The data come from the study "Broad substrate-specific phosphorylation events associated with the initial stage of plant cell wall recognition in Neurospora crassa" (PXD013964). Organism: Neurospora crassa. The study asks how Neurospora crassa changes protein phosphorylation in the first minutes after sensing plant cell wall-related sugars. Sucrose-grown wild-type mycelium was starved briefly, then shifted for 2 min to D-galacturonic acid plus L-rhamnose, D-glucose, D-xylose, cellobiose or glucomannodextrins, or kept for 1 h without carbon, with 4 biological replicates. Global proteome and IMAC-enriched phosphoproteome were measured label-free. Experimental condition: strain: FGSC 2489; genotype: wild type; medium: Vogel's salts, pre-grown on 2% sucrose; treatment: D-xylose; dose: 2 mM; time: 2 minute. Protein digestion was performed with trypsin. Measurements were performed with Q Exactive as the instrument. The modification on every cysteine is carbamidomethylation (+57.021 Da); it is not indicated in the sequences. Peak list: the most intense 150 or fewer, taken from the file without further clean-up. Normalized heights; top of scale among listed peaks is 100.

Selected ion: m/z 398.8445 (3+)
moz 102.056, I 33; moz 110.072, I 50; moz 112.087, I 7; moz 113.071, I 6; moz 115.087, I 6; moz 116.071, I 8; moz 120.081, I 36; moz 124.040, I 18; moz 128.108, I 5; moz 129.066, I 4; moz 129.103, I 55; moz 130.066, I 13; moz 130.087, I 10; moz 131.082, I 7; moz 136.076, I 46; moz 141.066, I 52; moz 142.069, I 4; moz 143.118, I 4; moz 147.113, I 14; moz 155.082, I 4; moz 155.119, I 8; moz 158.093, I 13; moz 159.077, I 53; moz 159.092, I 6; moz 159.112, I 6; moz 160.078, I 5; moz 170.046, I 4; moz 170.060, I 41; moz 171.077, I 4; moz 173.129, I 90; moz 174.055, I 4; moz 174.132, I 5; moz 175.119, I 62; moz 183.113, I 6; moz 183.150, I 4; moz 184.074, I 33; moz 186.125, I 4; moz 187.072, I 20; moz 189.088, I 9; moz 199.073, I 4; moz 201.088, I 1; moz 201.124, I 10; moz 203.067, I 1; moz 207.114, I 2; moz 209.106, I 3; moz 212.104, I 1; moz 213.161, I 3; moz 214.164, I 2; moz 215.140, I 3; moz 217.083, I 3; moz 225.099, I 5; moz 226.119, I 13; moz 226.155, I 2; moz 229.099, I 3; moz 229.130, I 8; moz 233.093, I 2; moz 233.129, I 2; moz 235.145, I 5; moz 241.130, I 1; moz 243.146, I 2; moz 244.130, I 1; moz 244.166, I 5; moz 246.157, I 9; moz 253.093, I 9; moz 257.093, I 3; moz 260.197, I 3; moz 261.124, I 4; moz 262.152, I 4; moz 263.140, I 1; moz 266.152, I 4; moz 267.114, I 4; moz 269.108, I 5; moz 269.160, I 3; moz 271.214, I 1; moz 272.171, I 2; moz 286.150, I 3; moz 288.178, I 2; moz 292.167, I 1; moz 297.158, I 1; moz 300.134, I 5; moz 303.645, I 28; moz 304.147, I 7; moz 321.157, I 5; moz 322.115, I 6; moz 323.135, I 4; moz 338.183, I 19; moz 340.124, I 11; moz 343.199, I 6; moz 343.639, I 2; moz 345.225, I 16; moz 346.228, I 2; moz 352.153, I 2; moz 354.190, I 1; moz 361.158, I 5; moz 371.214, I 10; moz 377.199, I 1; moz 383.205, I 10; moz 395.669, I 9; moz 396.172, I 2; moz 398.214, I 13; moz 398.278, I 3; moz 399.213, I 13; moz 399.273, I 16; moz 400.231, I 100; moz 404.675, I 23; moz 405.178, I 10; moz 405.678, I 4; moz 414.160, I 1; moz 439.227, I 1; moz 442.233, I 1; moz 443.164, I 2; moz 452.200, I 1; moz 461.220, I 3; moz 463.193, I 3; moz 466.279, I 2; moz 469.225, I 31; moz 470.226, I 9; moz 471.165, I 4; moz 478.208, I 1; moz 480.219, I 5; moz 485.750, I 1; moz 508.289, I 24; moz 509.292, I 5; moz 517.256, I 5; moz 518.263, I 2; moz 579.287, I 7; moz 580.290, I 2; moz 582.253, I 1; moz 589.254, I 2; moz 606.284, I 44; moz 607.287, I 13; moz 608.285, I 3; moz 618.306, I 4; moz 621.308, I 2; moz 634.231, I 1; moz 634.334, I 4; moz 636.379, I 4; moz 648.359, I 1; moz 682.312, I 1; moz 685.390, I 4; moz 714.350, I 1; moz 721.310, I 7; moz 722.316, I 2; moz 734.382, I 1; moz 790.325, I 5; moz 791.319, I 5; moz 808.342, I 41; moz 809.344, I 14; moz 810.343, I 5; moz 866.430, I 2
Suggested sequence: GESISDHMYR [confident, 99%]
Modifications: none
Chemical formula: C49H75N15O18S
Error: -1.5 ppm
Matched intensity: 40%
Bond coverage: 8 of 9
From protein: 5'-deoxynucleotidase (NCU04470, Q7RYD7)
Taxon: Neurospora crassa
Stretches of unproven order: G1-E2
Ion assignments: 102.056 imm(E), 110.072 imm(H), 112.087 imm(R-NH3), 136.076 imm(Y), 158.093 y1-NH3, 159.077 a2, 175.119 y1, 187.072 b2, 303.645 y4++, 304.147 y4++ isotope, 321.157 y2-NH3, 322.115 internal-SDH-H2O, 338.183 y2, 340.124 internal-SDH, 352.153 y5-H2O++, 361.158 y5++, 395.669 y6-H2O++, 396.172 y6-H2O++ isotope, 404.675 y6++, 405.178 y6++ isotope, 405.678 y6++ 2nd isotope, 452.200 y3-NH3, 461.220 y7++, 469.225 y3, 470.226 y3 isotope, 471.165 internal-SDHM, 589.254 b6, 606.284 y4, 607.287 y4 isotope, 608.285 y4 2nd isotope, 721.310 y5, 722.316 y5 isotope, 790.325 y6-H2O, 808.342 y6, 809.344 y6 isotope, 810.343 y6 2nd isotope